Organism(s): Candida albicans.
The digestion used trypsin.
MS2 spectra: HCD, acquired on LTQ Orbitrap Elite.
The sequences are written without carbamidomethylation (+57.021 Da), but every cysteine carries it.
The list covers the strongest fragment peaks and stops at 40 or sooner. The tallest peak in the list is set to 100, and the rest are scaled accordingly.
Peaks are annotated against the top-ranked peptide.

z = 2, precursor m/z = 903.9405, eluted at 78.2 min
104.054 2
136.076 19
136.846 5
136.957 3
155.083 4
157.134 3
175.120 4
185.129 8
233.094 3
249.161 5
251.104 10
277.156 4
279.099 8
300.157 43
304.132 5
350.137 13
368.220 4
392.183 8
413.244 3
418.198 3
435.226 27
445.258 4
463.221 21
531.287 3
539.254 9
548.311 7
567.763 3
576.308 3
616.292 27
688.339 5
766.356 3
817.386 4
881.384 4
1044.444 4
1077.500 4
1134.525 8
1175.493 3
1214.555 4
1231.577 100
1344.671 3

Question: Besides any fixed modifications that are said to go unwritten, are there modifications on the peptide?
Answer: No, nothing to report.

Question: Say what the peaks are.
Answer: 175.120 -> y1 +R | 445.258 -> y4 +QAA | 688.339 -> y6 +NE | 817.386 -> y7 +E | 1077.500 -> y9 +PY | 539.254 -> y9²⁺ | 1134.525 -> y10 +G | 567.763 -> y10²⁺ | 1231.577 -> y11 +P | 616.292 -> y11²⁺ | 1344.671 -> y12 +I | 185.129 -> b2 +LA | 300.157 -> b3 +D | 463.221 -> b4 +Y | 576.308 -> b5 +I | 1214.555 -> y11-NH3 | 157.134 -> a2 | 435.226 -> a4 | 548.311 -> a5 | 155.083 -> internal PG | 249.161 -> internal YI-CO | 251.104 -> internal DY-CO | 277.156 -> internal YI | 279.099 -> internal DY | 350.137 -> internal ADY | 392.183 -> internal DYI | 136.076 -> imm. Y

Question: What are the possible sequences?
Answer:
* LADYIPGPYENEQAAR (prob. 99%)

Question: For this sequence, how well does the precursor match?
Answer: Against the calculated m/z of 903.9365, the error is +4.4 ppm.

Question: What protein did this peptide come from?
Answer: Cytochrome b-c1 complex catalytic subunit, mitochondrial (CYT1, A0A1D8PHA3), residues 132 to 147.

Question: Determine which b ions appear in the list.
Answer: b2, b3, b4 and b5.

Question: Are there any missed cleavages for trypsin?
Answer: No missed sites.